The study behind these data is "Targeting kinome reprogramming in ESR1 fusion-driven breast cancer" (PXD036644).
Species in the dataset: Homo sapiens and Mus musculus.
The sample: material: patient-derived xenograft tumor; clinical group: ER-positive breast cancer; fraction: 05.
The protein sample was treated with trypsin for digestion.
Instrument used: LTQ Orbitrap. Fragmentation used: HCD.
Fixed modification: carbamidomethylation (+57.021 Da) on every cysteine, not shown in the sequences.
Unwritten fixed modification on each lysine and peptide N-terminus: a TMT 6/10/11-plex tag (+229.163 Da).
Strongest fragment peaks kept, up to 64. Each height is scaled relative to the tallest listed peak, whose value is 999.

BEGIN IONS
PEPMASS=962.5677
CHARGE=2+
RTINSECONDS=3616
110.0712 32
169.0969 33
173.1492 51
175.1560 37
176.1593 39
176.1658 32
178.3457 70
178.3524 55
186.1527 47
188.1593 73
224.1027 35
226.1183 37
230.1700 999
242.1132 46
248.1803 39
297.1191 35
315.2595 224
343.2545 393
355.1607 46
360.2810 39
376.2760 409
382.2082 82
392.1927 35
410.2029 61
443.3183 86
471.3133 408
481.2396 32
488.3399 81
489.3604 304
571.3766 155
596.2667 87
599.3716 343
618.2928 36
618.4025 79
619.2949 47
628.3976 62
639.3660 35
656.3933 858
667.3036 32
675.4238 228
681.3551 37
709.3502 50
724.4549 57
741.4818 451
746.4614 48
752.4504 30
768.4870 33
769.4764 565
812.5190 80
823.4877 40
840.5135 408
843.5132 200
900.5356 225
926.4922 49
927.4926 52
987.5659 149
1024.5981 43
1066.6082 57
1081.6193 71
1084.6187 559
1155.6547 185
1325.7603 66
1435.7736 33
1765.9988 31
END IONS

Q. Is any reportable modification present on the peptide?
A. No, nothing to report.

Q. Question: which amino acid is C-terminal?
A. The residue is lysine (K).

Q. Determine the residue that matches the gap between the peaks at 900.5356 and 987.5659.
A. The spacing of 87.0303 matches serine (S), whose residue mass is 87.0320.

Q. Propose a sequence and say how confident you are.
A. LQQGIAPSGPAGELK
Est. probability: 0.99

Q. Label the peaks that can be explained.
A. 169.0969: int. AP; 224.1027: int. PSG-H2O; 226.1183: int. GPA; 230.1700: cleaved tag; 242.1132: int. PSG; 315.2595: a1; 343.2545: b1; 355.1607: int. PAGE; 376.2760: y1; 410.2029: int. PSGPA; 443.3183: a2; 471.3133: b2; 489.3604: y2; 571.3766: a3; 599.3716: b3; 618.4025: y3; 628.3976: a4; 639.3660: b4-NH3; 656.3933: b4; 675.4238: y4; 741.4818: a5; 746.4614: y5; 752.4504: b5-NH3; 769.4764: b5; 812.5190: a6; 823.4877: b6-NH3; 840.5135: b6; 843.5132: y6; 900.5356: y7; 987.5659: y8; 1024.5981: b8; 1066.6082: y9-H2O; 1081.6193: b9; 1084.6187: y9; 1155.6547: y10; 1325.7603: y12; 1435.7736: b13